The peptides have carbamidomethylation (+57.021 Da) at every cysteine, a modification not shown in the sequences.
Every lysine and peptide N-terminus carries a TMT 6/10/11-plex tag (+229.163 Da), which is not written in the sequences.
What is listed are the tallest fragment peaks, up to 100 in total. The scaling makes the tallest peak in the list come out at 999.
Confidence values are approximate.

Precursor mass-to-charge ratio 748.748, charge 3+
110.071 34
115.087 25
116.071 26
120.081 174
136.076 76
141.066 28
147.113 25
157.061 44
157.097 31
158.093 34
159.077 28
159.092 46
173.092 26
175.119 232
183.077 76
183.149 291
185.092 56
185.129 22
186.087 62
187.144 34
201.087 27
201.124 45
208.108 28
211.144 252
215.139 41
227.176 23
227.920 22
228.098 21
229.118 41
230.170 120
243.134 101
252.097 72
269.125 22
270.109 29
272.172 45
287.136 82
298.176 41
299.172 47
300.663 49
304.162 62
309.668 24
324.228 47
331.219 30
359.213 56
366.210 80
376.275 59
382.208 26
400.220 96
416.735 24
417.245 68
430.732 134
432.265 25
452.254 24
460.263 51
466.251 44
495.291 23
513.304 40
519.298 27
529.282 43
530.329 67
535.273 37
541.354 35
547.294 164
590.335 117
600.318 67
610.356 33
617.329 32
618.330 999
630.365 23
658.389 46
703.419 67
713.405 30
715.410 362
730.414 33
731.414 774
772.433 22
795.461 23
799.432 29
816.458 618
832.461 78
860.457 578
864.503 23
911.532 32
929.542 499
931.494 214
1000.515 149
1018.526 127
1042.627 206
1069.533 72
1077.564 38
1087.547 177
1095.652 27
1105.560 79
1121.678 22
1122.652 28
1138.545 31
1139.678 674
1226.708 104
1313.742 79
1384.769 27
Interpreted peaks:
175.119 → y(1) +R
304.162 → y(2) +E
417.245 → y(3) +L
530.329 → y(4) +I
658.389 → y(5) +Q
715.410 → y(6) +G
816.458 → y(7) +T
929.542 → y(8) +L
1042.627 → y(9) +L
1139.678 → y(10) +P
1226.708 → y(11) +S
1313.742 → y(12) +S
1384.769 → y(13) +A
359.213 → b(1) +E
460.263 → b(2) +T
547.294 → b(3) +S
618.330 → b(4) +A
731.414 → b(5) +L
860.457 → b(6) +E
931.494 → b(7) +A
1018.526 → b(8) +S
1105.560 → b(9) +S
158.093 → y(1)-NH3
287.136 → y(2)-NH3
400.220 → y(3)-NH3
513.304 → y(4)-NH3
799.432 → y(7)-NH3
911.532 → y(8)-H2O
1121.678 → y(10)-H2O
1122.652 → y(10)-NH3
529.282 → b(3)-H2O
600.318 → b(4)-H2O
713.405 → b(5)-H2O
1000.515 → b(8)-H2O
1087.547 → b(9)-H2O
331.219 → a(1)
432.265 → a(2)
519.298 → a(3)
590.335 → a(4)
703.419 → a(5)
832.461 → a(6)
1077.564 → a(9)
141.066 → internal SA-H2O
157.097 → internal SP-CO
159.077 → internal SA
173.092 → internal EA-CO
183.077 → internal EA-H2O
183.149 → internal PL-CO
185.092 → internal SP
185.129 → internal AL
186.087 → internal GQ
187.144 → internal LT-CO
201.087 → internal EA
211.144 → internal PL
215.139 → internal LT
227.176 → internal LL
243.134 → internal LE
298.176 → internal SPL
299.172 → internal GQI
324.228 → internal PLL
610.356 → internal PLLTGQ
230.170 → intact tag
Proposed peptide: ETSALEASSPLLTGQILER
Probability: 0.99
Formula: C94[13C]4H167N24[15N]O34; Cleavages seen: 18 of 18; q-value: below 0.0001; From protein: Conserved oligomeric Golgi complex subunit 2 (COG2, Q14746); Neutral mass: 2243.222 Da; Stretches of unproven order: none

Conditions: In terms of species, the sample is from Homo sapiens. Cleavage enzyme: trypsin. The peptide ions were fragmented by HCD.